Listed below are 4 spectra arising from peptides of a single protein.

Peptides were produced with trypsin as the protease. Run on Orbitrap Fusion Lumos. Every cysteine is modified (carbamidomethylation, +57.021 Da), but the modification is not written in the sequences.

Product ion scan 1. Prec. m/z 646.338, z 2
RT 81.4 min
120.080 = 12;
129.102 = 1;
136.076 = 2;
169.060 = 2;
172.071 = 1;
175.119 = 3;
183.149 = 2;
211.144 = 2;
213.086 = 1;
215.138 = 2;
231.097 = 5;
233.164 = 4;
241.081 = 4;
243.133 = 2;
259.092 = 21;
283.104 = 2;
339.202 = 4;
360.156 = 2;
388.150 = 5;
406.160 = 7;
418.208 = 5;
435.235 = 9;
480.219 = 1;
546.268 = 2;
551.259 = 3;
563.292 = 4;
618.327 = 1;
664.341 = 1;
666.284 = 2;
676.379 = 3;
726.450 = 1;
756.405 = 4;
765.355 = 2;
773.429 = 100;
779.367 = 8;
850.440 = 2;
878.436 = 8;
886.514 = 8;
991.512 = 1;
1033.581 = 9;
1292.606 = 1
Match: EEFIPLQPYR 99%
Assignments: y6 = 773.429, b2 = 259.092, imm(F) = 120.080, y8 = 1033.581, y3 = 435.235, y7 = 886.514, b3 = 406.160, a2 = 231.097, y3-NH3 = 418.208, b3-H2O = 388.150, b2-H2O = 241.081, internal-PLQ = 339.202, y4 = 563.292, y6-NH3 = 756.405, y5 = 676.379, y1 = 175.119, internal-IP-CO = 183.149, imm(Y) = 136.076, y4-NH3 = 546.268, internal-IP = 211.144

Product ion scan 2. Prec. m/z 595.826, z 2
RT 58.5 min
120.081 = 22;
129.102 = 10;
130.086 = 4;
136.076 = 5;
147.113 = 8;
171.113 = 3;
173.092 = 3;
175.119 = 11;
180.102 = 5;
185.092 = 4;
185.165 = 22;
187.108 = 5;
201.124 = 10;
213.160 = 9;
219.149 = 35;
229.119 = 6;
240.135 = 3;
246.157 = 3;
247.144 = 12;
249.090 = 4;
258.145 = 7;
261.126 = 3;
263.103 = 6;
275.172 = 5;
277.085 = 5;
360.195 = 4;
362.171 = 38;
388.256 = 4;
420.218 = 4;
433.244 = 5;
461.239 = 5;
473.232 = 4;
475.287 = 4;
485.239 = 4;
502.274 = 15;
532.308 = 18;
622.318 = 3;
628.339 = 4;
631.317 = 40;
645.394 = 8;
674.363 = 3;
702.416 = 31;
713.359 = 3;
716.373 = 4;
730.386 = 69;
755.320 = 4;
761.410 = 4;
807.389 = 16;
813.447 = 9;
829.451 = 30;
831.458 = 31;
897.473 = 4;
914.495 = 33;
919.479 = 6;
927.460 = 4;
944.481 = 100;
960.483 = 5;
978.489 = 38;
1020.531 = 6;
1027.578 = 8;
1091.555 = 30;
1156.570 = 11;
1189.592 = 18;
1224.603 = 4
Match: VLM[Oxidation]EGLGSLQK 99%
Assignments: y9 = 978.489, y9-CH4SO = 914.495, y8 = 831.458, y7 = 702.416, a2 = 185.165, y5 = 532.308, y1-H2O = 129.102, y8-H2O = 813.447, b2 = 213.160, y1 = 147.113, y10-CH4SO = 1027.578, y6 = 645.394, y2-NH3 = 258.145, y2 = 275.172, y9-H2O = 960.483, y1-NH3 = 130.086, b3 = 360.195, y3 = 388.256, y4 = 475.287

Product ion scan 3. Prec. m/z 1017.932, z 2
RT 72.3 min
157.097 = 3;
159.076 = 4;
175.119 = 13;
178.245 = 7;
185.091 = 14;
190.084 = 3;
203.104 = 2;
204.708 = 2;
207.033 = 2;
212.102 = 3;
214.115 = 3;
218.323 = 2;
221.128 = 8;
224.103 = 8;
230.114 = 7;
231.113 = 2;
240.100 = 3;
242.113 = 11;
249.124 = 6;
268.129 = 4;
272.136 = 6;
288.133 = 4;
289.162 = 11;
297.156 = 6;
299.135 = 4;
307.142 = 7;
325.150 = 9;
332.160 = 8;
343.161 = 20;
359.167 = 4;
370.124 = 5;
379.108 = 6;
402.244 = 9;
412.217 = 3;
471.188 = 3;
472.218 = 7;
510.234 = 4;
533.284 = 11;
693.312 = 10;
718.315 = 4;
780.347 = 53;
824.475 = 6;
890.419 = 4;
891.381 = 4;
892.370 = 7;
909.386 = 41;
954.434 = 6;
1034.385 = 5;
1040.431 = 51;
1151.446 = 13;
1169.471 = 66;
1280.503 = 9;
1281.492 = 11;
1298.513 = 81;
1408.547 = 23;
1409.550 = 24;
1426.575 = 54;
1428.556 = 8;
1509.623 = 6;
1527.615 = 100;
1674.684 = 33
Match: GTTTFTQEEMESCMINR 99%
Assignments: y12 = 1527.615, y10 = 1298.513, y9 = 1169.471, y11 = 1426.575, y6 = 780.347, y8 = 1040.431, y7 = 909.386, y13 = 1674.684, y11-NH3 = 1409.550, y11-H2O = 1408.547, b4-H2O = 343.161, internal-TT-H2O = 185.091, y1 = 175.119, y9-H2O = 1151.446, b3-H2O = 242.113, y4 = 533.284, y10-NH3 = 1281.492, y2 = 289.162, y5 = 693.312, y3 = 402.244, y10-H2O = 1280.503, internal-TF-CO = 221.128, internal-TQ = 230.114, y7-NH3 = 892.370, y12-H2O = 1509.623, internal-SCM = 379.108, internal-TF = 249.124, y2-NH3 = 272.136, b2 = 159.076, y7-H2O = 891.381, internal-TQ-H2O = 212.102, internal-TT = 203.104, internal-TF-H2O = 231.113

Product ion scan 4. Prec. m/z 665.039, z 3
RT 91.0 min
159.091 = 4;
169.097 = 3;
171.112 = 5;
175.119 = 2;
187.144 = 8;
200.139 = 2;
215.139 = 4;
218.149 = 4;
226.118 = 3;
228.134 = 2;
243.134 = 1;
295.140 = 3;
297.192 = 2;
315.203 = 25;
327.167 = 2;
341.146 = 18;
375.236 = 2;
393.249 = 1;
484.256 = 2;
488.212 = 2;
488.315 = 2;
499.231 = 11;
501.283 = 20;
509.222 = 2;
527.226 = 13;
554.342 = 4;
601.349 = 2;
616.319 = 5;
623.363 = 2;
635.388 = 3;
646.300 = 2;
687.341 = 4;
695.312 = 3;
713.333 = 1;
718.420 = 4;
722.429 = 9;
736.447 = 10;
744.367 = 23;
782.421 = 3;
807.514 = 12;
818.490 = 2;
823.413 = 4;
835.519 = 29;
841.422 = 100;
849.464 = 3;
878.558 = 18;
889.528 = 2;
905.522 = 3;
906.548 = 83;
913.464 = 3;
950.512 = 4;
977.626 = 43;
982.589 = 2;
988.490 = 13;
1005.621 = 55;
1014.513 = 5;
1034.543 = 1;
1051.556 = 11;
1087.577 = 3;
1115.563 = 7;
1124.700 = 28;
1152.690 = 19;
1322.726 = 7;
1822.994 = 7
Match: AVLNRPALAVFPGADWPAK 99%
Assignments: y8 = 841.422, b9 = 906.548, b10 = 1005.621, a10 = 977.626, b8 = 835.519, a11 = 1124.700, y3 = 315.203, y7 = 744.367, y4 = 501.283, b11 = 1152.690, internal-PGAD = 341.146, a9 = 878.558, y9 = 988.490, internal-PGADW = 527.226, b7 = 722.429, y17 = 1822.994, b2 = 171.112, b5 = 554.342, y8-H2O = 823.413, y6 = 687.341, y2 = 218.149, imm(W) = 159.091, internal-PGA = 226.118, internal-PA = 169.097, y2-H2O = 200.139, internal-LN = 228.134, y4-NH3 = 484.256, y3-H2O = 297.192, b8-NH3 = 818.490, b9-NH3 = 889.528
Looks chimeric with: TLTTMM[Oxidation]FILSR [z=2] - y1 = 175.119, b2 = 215.139, y3 = 375.236, y5 = 635.388, b6 = 695.312, y6 = 782.421, y7 = 913.464, y8 = 1014.513, y9 = 1115.563

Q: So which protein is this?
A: (S)-3-amino-2-methylpropionate transaminase (g.39442, A0A1B6FKA1, Cuerna arida).

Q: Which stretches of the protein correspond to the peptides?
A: AVLNRPALAVFPGADWPAK (122-140), GTTTFTQEEMESCMINR (183-199), EEFIPLQPYR (366-375), VLMEGLGSLQK (412-422).

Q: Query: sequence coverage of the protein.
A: 57 out of 499 residues (11%).